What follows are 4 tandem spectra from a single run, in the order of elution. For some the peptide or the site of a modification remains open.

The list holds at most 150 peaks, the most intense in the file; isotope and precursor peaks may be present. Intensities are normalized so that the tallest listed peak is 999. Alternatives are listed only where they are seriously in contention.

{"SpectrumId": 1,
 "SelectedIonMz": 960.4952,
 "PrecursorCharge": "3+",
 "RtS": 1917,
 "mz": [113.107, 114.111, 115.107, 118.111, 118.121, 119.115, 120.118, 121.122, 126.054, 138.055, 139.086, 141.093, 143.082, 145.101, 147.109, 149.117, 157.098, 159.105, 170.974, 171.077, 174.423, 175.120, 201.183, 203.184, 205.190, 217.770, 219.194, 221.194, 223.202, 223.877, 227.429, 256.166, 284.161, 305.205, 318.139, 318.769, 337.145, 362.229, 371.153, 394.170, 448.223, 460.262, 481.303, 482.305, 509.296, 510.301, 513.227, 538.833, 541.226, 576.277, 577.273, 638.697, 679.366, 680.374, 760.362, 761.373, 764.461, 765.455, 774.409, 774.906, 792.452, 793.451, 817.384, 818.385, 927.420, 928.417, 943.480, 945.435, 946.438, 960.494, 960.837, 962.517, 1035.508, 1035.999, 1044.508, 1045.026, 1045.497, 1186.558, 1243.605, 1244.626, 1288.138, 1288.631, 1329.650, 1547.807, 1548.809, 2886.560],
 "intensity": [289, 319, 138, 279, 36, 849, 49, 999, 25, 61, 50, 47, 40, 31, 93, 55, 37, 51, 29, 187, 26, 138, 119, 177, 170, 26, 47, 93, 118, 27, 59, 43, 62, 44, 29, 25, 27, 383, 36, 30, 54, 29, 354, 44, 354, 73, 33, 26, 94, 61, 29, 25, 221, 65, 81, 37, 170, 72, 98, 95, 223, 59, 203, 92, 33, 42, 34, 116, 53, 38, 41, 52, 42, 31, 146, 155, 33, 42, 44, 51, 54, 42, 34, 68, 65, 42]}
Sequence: [iTRAQ8plex]-GFP[Oxidation]GLP[Oxidation]GPSGEP[Oxidation]GK[iTRAQ8plex]QGPSGASGER
ID confidence: likely
Identified fragments:
  113.107 reporter
  114.111 reporter
  115.107 reporter
  118.111 reporter
  118.121 reporter
  119.115 reporter
  120.118 reporter
  121.122 reporter
  143.082 int P[Oxidation]G-CO
  171.077 int P[Oxidation]G
  175.120 y1
  284.161 int P[Oxidation]GL
  362.229 b1
  371.153 int PSGE
  448.223 y4
  481.303 a2
  482.305 a2 isotope
  509.296 b2
  510.301 b2 isotope
  541.226 int P[Oxidation]GPSGE
  576.277 y6
  679.366 b4
  680.374 b4 isotope
  760.362 y8
  764.461 a5
  774.409 y13^2+
  774.906 y13^2+ isotope
  792.452 b5
  793.451 b5 isotope
  817.384 y9
  818.385 y9 isotope
  927.420 y10-H2O
  928.417 y10-NH3
  945.435 y10
  946.438 y10 isotope
  960.494 prec^3+
  960.837 prec^3+ isotope
  962.517 b7
  1035.508 y19-H2O^2+
  1044.508 y19^2+
  1547.807 y13
  1548.809 y13 isotope

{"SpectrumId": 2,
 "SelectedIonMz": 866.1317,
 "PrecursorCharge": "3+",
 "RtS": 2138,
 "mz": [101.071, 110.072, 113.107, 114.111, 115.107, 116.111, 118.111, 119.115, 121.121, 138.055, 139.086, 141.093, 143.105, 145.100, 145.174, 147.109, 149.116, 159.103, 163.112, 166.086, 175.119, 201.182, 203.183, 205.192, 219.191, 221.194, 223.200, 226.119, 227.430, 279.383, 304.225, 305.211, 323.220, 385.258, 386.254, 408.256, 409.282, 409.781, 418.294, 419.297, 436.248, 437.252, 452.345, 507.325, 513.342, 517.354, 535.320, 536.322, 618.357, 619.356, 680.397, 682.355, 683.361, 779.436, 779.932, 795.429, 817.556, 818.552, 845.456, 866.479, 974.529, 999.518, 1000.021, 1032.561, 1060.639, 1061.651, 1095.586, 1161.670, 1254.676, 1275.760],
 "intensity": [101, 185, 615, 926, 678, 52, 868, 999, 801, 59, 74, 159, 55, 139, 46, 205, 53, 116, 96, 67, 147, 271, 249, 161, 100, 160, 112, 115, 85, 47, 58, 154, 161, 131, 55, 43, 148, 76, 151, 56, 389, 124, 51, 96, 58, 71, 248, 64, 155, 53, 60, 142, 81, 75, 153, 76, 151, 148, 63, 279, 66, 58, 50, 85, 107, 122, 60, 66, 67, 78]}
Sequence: [iTRAQ8plex]-MVM[Oxidation]IQDGPQNTGADK[iTRAQ8plex]PLR at M+1
ID confidence: probable
Molecular formula: C96[13C]14H187N31[15N]2O34S2
Monoisotopic mass: 2594.3770 Da
Intensity explained: 67%
Identified fragments:
  101.071 imm Q
  113.107 reporter
  114.111 reporter
  115.107 reporter
  116.111 reporter
  118.111 reporter
  119.115 reporter
  121.121 reporter
  175.119 y1
  305.211 whole tag
  385.258 y3
  408.256 a1
  409.282 y4^2+
  409.781 y4^2+ isotope
  436.248 b1
  437.252 b1 isotope
  507.325 a2
  535.320 b2
  536.322 b2 isotope
  618.357 b3-CH4SO
  619.356 b3-CH4SO isotope
  682.355 b3
  683.361 b3 isotope
  779.436 y12^2+
  779.932 y12^2+ isotope
  795.429 b4
  817.556 y4
  818.552 y4 isotope
  974.529 b6-CH4SO
  1060.639 y7
  1061.651 y7 isotope
  1161.670 y8

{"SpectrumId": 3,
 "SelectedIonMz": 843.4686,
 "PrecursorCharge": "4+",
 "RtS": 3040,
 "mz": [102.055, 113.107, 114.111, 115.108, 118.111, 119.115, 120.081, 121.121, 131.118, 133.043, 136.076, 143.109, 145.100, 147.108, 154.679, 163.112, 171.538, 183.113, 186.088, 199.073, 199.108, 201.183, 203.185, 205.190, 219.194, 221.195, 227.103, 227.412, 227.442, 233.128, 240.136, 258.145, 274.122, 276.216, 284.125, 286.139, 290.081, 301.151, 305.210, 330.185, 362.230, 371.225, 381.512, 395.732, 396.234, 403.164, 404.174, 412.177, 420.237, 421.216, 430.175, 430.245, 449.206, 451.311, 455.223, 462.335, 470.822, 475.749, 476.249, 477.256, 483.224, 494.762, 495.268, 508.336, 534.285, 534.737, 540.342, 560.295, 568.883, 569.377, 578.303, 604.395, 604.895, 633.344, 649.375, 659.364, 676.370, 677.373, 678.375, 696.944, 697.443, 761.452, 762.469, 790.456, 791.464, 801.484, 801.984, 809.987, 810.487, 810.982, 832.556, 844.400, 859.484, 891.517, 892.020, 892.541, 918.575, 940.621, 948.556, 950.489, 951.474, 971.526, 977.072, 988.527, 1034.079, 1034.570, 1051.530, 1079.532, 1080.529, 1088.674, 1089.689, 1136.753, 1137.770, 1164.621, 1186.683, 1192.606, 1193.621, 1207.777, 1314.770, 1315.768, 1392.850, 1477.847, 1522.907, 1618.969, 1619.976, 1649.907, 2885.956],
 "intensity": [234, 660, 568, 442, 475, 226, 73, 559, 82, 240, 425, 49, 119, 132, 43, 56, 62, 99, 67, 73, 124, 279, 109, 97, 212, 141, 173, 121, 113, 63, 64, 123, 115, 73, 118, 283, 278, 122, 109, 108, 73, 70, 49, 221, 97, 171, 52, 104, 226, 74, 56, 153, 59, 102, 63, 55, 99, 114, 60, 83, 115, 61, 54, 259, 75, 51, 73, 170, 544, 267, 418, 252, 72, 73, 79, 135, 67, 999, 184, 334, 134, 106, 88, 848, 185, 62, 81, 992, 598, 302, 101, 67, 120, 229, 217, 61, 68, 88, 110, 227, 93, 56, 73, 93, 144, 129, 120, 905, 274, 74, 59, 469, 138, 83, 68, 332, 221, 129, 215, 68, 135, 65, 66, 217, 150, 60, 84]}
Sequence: no confident match

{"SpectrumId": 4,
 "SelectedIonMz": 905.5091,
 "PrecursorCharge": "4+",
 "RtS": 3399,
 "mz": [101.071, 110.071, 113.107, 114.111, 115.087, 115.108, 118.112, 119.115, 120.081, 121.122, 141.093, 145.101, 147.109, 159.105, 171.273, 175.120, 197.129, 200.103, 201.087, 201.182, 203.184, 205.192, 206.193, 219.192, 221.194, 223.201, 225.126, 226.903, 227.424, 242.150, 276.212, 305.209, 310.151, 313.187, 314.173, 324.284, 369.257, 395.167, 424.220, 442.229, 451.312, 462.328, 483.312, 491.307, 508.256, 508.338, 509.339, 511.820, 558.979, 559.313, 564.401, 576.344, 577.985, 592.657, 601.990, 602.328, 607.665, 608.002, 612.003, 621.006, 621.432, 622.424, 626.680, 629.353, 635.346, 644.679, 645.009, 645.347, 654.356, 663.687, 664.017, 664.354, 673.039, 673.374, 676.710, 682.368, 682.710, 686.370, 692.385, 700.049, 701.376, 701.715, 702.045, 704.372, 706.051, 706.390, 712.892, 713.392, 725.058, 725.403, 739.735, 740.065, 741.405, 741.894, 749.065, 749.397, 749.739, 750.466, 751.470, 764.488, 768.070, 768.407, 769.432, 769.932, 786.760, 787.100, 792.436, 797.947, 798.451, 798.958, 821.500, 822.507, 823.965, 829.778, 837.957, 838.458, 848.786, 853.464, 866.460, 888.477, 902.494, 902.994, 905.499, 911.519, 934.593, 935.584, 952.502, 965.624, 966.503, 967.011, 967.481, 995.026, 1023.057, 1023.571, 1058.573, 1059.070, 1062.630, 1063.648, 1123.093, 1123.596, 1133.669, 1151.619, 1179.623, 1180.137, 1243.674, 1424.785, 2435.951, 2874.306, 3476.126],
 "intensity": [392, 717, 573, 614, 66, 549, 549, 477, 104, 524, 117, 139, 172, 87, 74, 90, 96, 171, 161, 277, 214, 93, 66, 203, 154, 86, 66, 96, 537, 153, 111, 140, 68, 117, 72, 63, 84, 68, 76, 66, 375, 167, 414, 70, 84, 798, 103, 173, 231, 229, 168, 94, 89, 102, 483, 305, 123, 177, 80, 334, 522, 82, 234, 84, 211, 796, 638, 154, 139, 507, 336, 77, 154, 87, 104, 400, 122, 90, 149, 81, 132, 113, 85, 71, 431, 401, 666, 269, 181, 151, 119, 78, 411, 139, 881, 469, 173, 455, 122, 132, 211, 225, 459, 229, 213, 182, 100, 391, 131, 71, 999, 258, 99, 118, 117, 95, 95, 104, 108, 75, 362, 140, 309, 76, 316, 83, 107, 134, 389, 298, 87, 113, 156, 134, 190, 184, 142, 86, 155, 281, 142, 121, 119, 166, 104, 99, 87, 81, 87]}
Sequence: [iTRAQ8plex]-K[iTRAQ8plex]LDGEASDLHEQIAELQAQIAE[Carbamidomethyl]LK[iTRAQ8plex]
ID confidence: likely
Identified fragments:
  101.071 imm Q
  110.071 imm H
  113.107 reporter
  114.111 reporter
  115.108 reporter
  118.112 reporter
  119.115 reporter
  121.122 reporter
  200.103 int QA
  201.087 int EA
  242.150 int QI
  305.209 whole tag
  313.187 int QIA
  369.257 b1^2+
  395.167 int HEQ
  442.229 int EQIA
  451.312 y1
  483.312 b3^2+
  511.820 b4^2+
  558.979 b10^3+
  559.313 b10^3+ isotope
  564.401 y2
  576.344 b5^2+
  601.990 b11^3+
  602.328 b11^3+ isotope
  644.679 b12^3+
  645.009 b12^3+ isotope
  645.347 b12^3+ 2nd isotope
  664.354 y21^4+
  682.368 b13^3+
  704.372 b8-NH3^2+
  706.051 b14^3+
  706.390 b14^3+ isotope
  712.892 b8^2+
  713.392 b8^2+ isotope
  749.065 b15^3+
  749.397 b15^3+ isotope
  750.466 y3
  751.470 y3 isotope
  769.432 b9^2+
  769.932 b9^2+ isotope
  786.760 b16^3+
  787.100 b16^3+ isotope
  821.500 y4
  822.507 y4 isotope
  837.957 b10^2+
  838.458 b10^2+ isotope
  866.460 y20^3+
  902.494 b11^2+
  902.994 b11^2+ isotope
  905.499 prec^4+
  934.593 y5
  965.624 b3
  966.503 b12^2+
  967.011 b12^2+ isotope
  1023.057 b13^2+
  1058.573 b14^2+
  1059.070 b14^2+ isotope
  1062.630 y6
  1123.093 b15^2+
  1123.596 b15^2+ isotope
  1133.669 y7
  1179.623 b16^2+
  1243.674 b17^2+
  1424.785 b8

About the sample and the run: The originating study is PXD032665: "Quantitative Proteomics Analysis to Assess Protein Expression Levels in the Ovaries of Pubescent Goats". Species sampled: Capra hircus. Sample details: strain: Anhui white goat; material: ovary; itraq mix: prepubertal and pubertal ovaries. The peptides come from proteins digested with trypsin. The instrument in this experiment was Q Exactive HF.